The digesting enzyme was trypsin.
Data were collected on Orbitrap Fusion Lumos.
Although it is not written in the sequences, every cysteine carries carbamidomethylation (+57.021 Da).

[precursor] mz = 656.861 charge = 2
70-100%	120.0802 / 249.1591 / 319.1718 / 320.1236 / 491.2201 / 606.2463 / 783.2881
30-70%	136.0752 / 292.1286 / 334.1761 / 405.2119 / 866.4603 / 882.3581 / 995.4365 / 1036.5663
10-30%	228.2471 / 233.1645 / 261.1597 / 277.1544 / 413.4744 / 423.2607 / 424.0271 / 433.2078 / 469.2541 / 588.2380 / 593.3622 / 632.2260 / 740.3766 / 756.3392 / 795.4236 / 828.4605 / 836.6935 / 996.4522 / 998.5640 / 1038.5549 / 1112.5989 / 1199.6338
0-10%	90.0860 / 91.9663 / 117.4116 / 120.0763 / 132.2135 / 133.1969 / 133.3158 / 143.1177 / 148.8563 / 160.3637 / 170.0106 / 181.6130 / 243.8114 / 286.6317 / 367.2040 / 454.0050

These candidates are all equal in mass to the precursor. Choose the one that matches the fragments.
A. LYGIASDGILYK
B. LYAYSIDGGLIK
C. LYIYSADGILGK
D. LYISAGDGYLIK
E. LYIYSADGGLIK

A, LYGIASDGILYK.

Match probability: 99%
Assignments: a2 at 249.1591; Imm-Y at 136.0752; int(YGIA) at 405.2119; b3 at 334.1761; y10 at 1036.5663; y8 at 866.4603; y5 at 593.3622; y11 at 1199.6338; y7 at 795.4236; y3 at 423.2607; b2 at 277.1544